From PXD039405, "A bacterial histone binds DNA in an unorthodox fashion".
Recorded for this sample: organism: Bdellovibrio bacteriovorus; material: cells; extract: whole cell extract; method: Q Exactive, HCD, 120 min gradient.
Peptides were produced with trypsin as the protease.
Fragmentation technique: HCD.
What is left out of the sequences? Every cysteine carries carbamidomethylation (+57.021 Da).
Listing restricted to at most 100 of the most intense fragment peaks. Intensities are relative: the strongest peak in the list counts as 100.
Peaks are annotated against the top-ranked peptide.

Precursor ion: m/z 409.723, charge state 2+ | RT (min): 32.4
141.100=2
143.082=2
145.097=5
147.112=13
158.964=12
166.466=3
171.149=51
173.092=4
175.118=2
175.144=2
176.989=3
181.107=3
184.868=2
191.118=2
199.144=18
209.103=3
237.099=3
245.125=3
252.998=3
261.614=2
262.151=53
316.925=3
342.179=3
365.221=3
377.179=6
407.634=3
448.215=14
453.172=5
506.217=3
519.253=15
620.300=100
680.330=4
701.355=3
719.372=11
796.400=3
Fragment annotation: y1 +R 175.12 | y2 +S 262.15 | y3 +D 377.18 | y4 +A 448.22 | y5 +A 519.25 | y6 +T 620.30 | y7 +V 719.37 | b2 +VV 199.14 | y2-17 245.13 | y7-18 701.36 | a2 171.15 | AA internal 143.08 | TA-28 internal 145.10 | TA internal 173.09
Peptide call: VVTAADSR
Confidence in the match: high, 99%
Calculated monoisotopic mass: 817.4294 Da; Explained intensity: 78%; Bond coverage: 7 of 7; Order not shown by the fragments: none